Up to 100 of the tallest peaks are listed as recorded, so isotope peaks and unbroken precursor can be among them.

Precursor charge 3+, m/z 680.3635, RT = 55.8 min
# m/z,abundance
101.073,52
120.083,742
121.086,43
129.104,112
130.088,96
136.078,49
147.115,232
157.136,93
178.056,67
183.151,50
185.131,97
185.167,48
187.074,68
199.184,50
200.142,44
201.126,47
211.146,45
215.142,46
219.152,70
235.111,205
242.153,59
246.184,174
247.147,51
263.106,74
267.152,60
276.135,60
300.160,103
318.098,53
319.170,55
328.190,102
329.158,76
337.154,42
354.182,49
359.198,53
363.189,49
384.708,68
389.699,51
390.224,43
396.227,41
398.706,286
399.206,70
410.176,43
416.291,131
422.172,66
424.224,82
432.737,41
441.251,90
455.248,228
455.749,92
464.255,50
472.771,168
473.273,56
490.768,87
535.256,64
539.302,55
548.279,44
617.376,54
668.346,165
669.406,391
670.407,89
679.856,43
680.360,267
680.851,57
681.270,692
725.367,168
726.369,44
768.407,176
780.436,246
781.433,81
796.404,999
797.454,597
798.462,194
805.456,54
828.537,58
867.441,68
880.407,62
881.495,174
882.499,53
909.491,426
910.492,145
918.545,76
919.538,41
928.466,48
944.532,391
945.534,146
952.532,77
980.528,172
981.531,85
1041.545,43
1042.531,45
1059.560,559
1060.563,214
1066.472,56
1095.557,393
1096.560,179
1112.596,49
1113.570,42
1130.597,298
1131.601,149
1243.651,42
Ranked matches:
  GDRPLEGALADFQN[Ammonia-loss]GVGLVK 0.70
Precursor neutral mass: 2038.069 Da
Peak identities: 101.073 is Imm-Q, 120.083 is Imm-F, 121.086 is Imm-F isotope, 129.104 is y(1)-H2O, 130.088 is y(1)-NH3, 147.115 is y(1), 157.136 is int. AL-CO, 183.151 is int. PL-CO, 185.131 is int. AL, 187.074 is int. EG, 211.146 is int. PL, 235.111 is int. DF-CO, 242.153 is int. GAL, 246.184 is y(2), 263.106 is int. DF, 300.160 is int. LEG, 329.158 is b(3), 354.182 is b(7)-H2O++, 363.189 is b(7)++, 389.699 is b(8)-H2O++, 398.706 is b(8)++, 399.206 is b(8)++ isotope, 416.291 is y(4), 455.248 is b(9)++, 455.749 is b(9)++ isotope, 464.255 is y(9)-NH3++, 472.771 is y(9)++, 473.273 is y(9)++ isotope, 490.768 is b(10)++, 539.302 is b(5), 548.279 is b(11)++, 668.346 is b(6), 669.406 is y(7), 670.407 is y(7) isotope, 680.360 is prec+++, 725.367 is b(7), 726.369 is b(7) isotope, 768.407 is a(8), 780.436 is y(8)-NH3, 781.433 is y(8)-NH3 isotope, 796.404 is b(8), 797.454 is y(8), 798.462 is y(8) isotope, 881.495 is a(9), 882.499 is a(9) isotope, 909.491 is b(9), 910.492 is b(9) isotope, 944.532 is y(9), 945.534 is y(9) isotope, 952.532 is a(10), 980.528 is b(10), 981.531 is b(10) isotope, 1041.545 is y(10)-H2O, 1042.531 is y(10)-NH3, 1059.560 is y(10), 1060.563 is y(10) isotope, 1095.557 is b(11), 1096.560 is b(11) isotope, 1112.596 is y(11)-H2O, 1113.570 is y(11)-NH3, 1130.597 is y(11), 1131.601 is y(11) isotope

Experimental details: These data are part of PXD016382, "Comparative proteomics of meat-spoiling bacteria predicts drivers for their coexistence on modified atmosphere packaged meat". The sample: material: bacterial cells; medium: meat simulation medium; time: exponential growth phase. Proteolysis was carried out with trypsin. The instrument was Q Exactive HF-X, and the fragmentation method was HCD.